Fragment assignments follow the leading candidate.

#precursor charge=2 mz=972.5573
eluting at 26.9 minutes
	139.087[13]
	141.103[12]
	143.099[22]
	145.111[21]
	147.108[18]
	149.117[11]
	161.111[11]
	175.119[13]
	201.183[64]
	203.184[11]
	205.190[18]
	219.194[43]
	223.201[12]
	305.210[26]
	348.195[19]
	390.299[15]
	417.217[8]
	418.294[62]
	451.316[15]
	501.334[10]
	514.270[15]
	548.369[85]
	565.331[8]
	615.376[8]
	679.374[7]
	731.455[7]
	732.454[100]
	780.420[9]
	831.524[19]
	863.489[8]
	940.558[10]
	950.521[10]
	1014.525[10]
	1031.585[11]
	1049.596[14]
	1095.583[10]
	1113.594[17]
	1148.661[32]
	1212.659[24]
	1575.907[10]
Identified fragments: 451.32 = y(1), 548.37 = y(2), 732.45 = y(4), 831.52 = y(5), 418.29 = b(1), 565.33 = b(2), 679.37 = b(3), 780.42 = b(4), 1014.53 = b(6), 1113.59 = b(7), 1212.66 = b(8), 501.33 = b(2)-CH4SO, 615.38 = b(3)-CH4SO, 863.49 = b(5)-CH4SO, 950.52 = b(6)-CH4SO, 1049.60 = b(7)-CH4SO, 1095.58 = b(7)-H2O, 1148.66 = b(8)-CH4SO, 390.30 = a(1), 940.56 = precursor-CH4SO(2+), 305.21 = intact tag
Assignment: [iTRAQ8plex]-IM[Oxidation]NTFSVVPSPK[iTRAQ8plex]
Match confidence: 99%
Mods: an iTRAQ 8-plex tag on the N-terminus, oxidation on M2 and an iTRAQ 8-plex tag on K12
Precursor error: -0.6 ppm
Cleavages seen: 9 of 11
Stretches of unproven order: F5-S6, P9-S10

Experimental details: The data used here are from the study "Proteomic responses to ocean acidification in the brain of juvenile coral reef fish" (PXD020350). organism=Acanthochromis polyacanthus. Conditions of this sample: material: whole brain; time: juvenile, 5 weeks old; extract: protein, tryptic peptides, SCX fractionated; mixed channels: control and elevated CO2 (short-term, long-term, inter-generational) for sensitive and tolerant parental phenotypes. Peptides were produced with trypsin as the protease. MS instrument: Q Exactive HF.